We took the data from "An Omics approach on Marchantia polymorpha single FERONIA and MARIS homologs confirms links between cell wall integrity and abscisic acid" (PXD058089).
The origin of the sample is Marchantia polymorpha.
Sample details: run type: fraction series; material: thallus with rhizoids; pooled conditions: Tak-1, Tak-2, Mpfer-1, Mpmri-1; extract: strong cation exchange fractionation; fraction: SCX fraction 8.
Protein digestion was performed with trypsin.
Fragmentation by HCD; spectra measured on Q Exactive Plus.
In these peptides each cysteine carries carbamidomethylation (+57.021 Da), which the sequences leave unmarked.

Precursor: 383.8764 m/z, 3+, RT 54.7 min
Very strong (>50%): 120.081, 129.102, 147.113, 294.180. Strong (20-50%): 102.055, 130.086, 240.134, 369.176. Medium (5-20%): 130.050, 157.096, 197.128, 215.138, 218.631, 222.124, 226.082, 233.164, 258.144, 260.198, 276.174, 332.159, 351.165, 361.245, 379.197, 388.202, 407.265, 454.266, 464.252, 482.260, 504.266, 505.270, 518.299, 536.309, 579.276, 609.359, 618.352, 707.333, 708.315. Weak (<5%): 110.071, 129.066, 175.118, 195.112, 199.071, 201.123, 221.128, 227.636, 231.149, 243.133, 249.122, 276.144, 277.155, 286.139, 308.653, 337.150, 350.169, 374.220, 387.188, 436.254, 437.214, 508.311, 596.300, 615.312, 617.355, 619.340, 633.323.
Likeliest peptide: EKELNELFK
Confidence: 0.99
Modifications: none; Cleavages seen: 6 of 8; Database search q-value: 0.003; Precursor neutral mass: 1148.607 Da; Order not shown by the fragments: E1-K2, L4-N5
Peak identities: a(1) = 102.055, Imm-F = 120.081, y(1)-18 = 129.102, y(1)-17 = 130.086, y(1) = 147.113, internal-EL-28 = 215.138, b(2)-18 = 240.134, internal-EL = 243.133, b(2) = 258.144, y(2)-17 = 277.155, y(2) = 294.180, b(3)-18 = 369.176, b(3) = 387.188, y(3) = 407.265, b(4)-18 = 482.260, y(4)-18 = 518.299, y(4) = 536.309, b(5)-18 = 596.300, y(5)-17 = 633.323